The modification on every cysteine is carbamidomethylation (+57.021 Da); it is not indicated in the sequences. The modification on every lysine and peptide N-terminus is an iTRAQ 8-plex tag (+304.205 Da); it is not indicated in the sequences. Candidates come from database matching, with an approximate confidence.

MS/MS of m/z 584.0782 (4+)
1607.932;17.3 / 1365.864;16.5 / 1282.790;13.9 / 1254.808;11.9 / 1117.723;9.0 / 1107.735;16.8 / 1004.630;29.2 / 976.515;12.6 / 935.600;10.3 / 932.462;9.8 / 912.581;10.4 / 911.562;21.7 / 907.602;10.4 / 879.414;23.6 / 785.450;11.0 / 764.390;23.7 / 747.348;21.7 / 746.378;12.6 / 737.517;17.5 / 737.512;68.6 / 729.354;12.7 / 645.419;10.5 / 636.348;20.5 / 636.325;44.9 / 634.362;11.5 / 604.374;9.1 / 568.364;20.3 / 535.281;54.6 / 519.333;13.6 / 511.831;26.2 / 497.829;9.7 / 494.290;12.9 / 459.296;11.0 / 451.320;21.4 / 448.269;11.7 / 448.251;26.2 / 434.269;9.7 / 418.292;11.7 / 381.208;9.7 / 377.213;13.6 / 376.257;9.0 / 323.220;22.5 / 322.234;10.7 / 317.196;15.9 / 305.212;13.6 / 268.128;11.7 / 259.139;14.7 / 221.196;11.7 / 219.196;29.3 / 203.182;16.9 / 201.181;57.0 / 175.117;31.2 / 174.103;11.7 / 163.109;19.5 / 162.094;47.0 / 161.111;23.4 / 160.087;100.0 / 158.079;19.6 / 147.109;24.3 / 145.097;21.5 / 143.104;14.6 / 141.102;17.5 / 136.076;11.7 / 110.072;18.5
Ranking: {"KPTSIFTADQTSATTR": 0.99}
Modified residues: only the fixed ones
Calculated mass: 2332.2848 Da
Bond coverage: 12 of 15
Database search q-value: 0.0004
Observed mass: 2332.284 Da
Peak assignments: 175.117 y1; 259.139 y2-NH3; 305.212 whole tag; 377.213 y3; 448.251 y4; 459.296 b3-H2O++; 511.831 b4++; 535.281 y5; 568.364 b5++; 636.325 y6; 737.512 b1; 746.378 y7-H2O; 747.348 y7-NH3; 764.390 y7; 785.450 b9++; 879.414 y8; 907.602 a3; 935.600 b3; 1004.630 b4-H2O; 1117.723 b5-H2O; 1282.790 b6

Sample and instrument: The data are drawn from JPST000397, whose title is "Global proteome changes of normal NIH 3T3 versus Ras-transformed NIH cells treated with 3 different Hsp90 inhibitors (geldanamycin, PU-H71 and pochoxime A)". In terms of species, the sample is from Mus musculus. Recorded for this sample: material: cultured fibroblast cells; time: 24 h treatment; medium: DMEM with 10% fetal bovine serum; mixed in run: normal NIH-3T3 and Ras-transformed NIH-3T3 cells treated with vehicle (DMSO), geldanamycin, PU-H71 or pochoxime A. Protease for the digest: trypsin. Instrument of acquisition: TripleTOF 5600.